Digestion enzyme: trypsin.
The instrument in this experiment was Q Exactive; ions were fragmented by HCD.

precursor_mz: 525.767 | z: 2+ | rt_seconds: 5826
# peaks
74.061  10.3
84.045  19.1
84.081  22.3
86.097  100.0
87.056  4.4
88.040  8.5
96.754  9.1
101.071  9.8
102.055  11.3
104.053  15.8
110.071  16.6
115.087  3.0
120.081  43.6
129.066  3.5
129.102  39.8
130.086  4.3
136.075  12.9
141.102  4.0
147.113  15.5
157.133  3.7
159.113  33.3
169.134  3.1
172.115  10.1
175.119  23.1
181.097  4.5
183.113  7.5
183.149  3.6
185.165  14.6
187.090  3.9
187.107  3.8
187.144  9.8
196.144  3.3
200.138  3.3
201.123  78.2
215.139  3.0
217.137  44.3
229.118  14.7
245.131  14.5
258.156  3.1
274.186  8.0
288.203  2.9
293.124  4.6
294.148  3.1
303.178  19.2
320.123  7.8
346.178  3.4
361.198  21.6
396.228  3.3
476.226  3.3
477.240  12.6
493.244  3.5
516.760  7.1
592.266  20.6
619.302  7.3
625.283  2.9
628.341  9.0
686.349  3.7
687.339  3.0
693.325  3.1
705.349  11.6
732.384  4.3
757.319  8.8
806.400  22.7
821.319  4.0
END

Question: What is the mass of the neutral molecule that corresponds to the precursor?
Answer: Taking the proton mass 1.00728 off the m/z and then multiplying by 2 gives 1049.519 Da.

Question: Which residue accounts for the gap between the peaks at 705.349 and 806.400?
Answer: Spacing 101.051 -> threonine (T), residue mass 101.048.

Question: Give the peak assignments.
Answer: 74.061 = imm T | 84.045 = imm Q-NH3 | 86.097 = imm L/I | 88.040 = imm D | 101.071 = imm Q | 104.053 = imm M | 175.119 = y_1 | 217.137 = a_2 | 245.131 = b_2 | 303.178 = y_2 | 346.178 = b_3 | 477.240 = y_4 | 516.760 = parent-H2O²⁺ | 592.266 = y_5 | 687.339 = y_6-H2O | 705.349 = y_6 | 806.400 = y_7

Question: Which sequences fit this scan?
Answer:
  MLTLDSSQR	0.99

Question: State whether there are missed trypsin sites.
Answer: Count: 0.